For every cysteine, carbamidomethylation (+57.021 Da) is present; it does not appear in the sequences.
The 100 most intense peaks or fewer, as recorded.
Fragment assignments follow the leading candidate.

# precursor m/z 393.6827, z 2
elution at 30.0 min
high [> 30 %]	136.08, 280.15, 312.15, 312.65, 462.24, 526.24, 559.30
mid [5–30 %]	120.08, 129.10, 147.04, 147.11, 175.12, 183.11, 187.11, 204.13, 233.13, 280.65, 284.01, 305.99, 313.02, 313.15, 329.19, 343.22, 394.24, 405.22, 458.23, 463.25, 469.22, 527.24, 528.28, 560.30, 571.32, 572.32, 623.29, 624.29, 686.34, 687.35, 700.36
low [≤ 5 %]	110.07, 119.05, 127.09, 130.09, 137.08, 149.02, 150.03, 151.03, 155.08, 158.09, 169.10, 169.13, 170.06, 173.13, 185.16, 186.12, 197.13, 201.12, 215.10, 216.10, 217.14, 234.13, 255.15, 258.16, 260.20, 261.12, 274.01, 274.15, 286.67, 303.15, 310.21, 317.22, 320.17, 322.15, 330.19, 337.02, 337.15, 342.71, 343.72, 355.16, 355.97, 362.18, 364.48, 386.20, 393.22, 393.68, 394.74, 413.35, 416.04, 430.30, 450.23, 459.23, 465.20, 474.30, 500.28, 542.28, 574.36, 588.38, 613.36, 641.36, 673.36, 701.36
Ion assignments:
- y1 +R, 175.12
- y2 +M[Oxidation], 322.15
- y3 +F, 469.22
- y4 +G, 526.24
- y5 +P, 623.29
- y5²⁺, 312.15
- b2 +YP, 261.12
- y1-NH3, 158.09
- y2-CH4SO, 258.16
- y3-CH4SO, 405.22
- y4-CH4SO, 462.24
- y5-CH4SO, 559.30
- y5-CH4SO²⁺, 280.15
- a2, 233.13
- precursor²⁺, 393.68
- internal-PG-CO, 127.09
- internal-PG, 155.08
- immonium F, 120.08
- immonium Y, 136.08
- immonium Y+i, 137.08
- a2+i, 234.13
- y5-CH4SO²⁺+i, 280.65
- y5²⁺+i, 312.65
- y5²⁺+2i, 313.15
- y4-CH4SO+i, 463.25
- y4+i, 527.24
- y5-CH4SO+i, 560.30
- y5+i, 624.29
Best match: YPGFM[Oxidation]R, very high, 99%
Mods: oxidation on M5 | Calculated mass: 785.3530 Da | Observed mass: 785.351 Da | Order not shown by the fragments: none

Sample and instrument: The sample was taken from Homo sapiens. The proteins were cleaved with trypsin. Peptides were fragmented with HCD.